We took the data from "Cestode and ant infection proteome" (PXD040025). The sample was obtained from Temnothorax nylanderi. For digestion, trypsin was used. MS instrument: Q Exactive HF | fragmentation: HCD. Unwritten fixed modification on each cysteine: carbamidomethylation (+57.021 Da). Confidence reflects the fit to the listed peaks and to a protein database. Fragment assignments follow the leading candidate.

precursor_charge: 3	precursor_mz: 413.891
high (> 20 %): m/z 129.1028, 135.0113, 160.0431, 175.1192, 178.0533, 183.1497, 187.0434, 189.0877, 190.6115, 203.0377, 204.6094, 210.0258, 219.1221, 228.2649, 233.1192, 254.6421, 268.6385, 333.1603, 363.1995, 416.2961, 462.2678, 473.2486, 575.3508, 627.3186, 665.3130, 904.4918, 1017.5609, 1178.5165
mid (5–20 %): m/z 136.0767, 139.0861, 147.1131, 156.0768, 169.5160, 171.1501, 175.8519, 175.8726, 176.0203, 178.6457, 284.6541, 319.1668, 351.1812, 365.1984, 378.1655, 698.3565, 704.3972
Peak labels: 462.2678 is y4; 175.1192 is y1; 363.1995 is y3; 233.1192 is b5^2; 204.6094 is b4^2; 665.3130 is b7; 575.3508 is y5; 268.6385 is b6^2; 333.1603 is b7^2; 704.3972 is y6
Best hit: GRGHGAELVSTR
Chance of being right: 0.99
Molecular formula: C50H86N20O17; Bonds covered: 7 of 11; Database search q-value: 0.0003; Neutral mass: 1238.651 Da